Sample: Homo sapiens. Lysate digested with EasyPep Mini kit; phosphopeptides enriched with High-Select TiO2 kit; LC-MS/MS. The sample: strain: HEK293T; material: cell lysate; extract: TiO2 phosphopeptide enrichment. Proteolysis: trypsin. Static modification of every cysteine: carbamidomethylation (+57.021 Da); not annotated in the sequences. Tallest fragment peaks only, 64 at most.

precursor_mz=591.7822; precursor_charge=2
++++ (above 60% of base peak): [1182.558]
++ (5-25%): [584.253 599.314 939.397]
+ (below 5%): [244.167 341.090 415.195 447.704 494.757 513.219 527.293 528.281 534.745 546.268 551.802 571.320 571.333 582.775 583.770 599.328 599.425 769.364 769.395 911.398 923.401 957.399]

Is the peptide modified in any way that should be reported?
Yep: phosphorylation on Y7.

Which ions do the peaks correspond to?
y2 +PK at 244.17, y4 +PY(+79.97) at 584.25, b3 +REE at 415.20, b4 +L at 528.28, b5 +A at 599.31, b7 +PY(+79.97) at 939.40, a5 at 571.32, precursor-H2O²⁺ at 582.78, precursor at 1182.56

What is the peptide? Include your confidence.
REELAPY(+79.97)PK (confident)